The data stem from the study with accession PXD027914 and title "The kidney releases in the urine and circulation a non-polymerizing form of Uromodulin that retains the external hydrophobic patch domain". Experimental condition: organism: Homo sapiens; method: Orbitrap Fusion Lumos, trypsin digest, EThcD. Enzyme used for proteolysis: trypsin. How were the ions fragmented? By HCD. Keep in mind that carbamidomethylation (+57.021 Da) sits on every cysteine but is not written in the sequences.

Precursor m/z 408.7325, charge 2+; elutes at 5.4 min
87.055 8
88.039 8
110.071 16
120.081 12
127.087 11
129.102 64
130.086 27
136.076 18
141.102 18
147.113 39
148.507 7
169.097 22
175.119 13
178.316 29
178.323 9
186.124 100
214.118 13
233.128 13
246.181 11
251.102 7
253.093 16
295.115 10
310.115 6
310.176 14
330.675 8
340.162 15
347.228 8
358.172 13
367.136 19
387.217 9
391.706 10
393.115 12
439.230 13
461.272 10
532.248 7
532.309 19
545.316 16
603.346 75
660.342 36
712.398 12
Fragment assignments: 147.11 -> y1, 246.18 -> y2, 347.23 -> y3, 461.27 -> y4, 532.31 -> y5, 603.35 -> y6, 214.12 -> b2, 129.10 -> y1-18, 130.09 -> y1-17, 87.06 -> a1, 186.12 -> a2, 358.17 -> internal-AANT
Putative IDs:
* NVAANTVK | very strong, 99%
Formula: C34H61N11O12
Theoretical neutral mass: 815.4501 Da
Share of listed intensity explained: 50%
Cleavages seen: 6 of 7
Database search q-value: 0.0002
Measured neutral mass: 815.450 Da
Order taken from the database: N1-V2